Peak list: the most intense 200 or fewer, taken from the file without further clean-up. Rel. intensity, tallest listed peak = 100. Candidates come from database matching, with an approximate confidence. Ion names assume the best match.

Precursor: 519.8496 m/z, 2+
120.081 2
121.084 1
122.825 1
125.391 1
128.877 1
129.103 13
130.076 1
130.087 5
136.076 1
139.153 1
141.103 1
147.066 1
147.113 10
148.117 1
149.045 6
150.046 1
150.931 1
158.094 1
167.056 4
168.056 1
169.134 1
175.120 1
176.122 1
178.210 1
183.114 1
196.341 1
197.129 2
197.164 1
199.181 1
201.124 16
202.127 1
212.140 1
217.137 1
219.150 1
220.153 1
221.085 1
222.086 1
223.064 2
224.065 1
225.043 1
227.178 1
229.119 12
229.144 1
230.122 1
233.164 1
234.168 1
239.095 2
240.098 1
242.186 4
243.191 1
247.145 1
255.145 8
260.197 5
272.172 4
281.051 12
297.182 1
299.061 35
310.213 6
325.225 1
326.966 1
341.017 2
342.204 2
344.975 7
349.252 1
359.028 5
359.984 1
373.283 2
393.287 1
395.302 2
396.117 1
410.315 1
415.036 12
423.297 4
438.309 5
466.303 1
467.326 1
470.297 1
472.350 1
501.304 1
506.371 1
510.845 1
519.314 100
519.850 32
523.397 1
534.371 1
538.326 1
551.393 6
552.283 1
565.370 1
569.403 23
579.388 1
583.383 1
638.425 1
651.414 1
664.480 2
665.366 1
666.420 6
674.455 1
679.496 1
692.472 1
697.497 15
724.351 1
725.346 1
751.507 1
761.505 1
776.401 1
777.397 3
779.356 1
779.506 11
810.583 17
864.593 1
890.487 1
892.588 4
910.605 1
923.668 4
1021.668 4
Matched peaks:
m/z 147.113: y1+ +K
m/z 260.197: y2+ +L
m/z 373.283: y3+ +L
m/z 472.350: y4+ +V
m/z 569.403: y5+ +P
m/z 697.497: y6+ +K
m/z 349.252: y6++
m/z 810.583: y7+ +L
m/z 923.668: y8+ +L
m/z 229.119: b2+ +DL
m/z 342.204: b3+ +L
m/z 470.297: b4+ +K
m/z 666.420: b6+ +PV
m/z 779.506: b7+ +L
m/z 892.588: b8+ +L
m/z 129.103: y1-H2O+
m/z 130.087: y1-NH3+
m/z 242.186: y2-H2O+
m/z 201.124: a2+
m/z 638.425: a6+
m/z 751.507: a7+
m/z 864.593: a8+
m/z 510.845: prec-H2O++
m/z 519.850: prec++
m/z 169.134: internal-PV-CO
m/z 197.129: internal-PV
m/z 199.181: internal-LL-CO
m/z 227.178: internal-LL
m/z 310.213: internal-PVL
m/z 325.225: internal-KPV
m/z 423.297: internal-PVLL
m/z 438.309: internal-LKPV
m/z 148.117: y1+ M+1
m/z 202.127: a2+ M+1
m/z 230.122: b2+ M+1
m/z 243.191: y2-H2O+ M+1
Plausible peptides:
1. DLLKPVLLK [high, 99%]
Modified residues: none | Matched intensity: 46% | Bonds covered: 8 of 8 | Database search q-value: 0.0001 | Measured neutral mass: 1037.685 Da

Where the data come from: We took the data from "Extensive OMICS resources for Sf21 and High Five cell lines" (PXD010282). The study's record names Spodoptera frugiperda and Trichoplusia ni. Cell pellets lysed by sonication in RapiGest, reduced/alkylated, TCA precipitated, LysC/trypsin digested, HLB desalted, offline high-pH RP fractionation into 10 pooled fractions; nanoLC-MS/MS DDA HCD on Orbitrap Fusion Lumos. Conditions of this sample: strain: High Five; material: cells; extract: tryptic peptides, high pH reversed-phase prefractionated; method: MaxQuant Andromeda peak list, HCD FTMS. Cleavage enzyme: trypsin. Charge deconvolution was applied to those fragments whose charge was readable.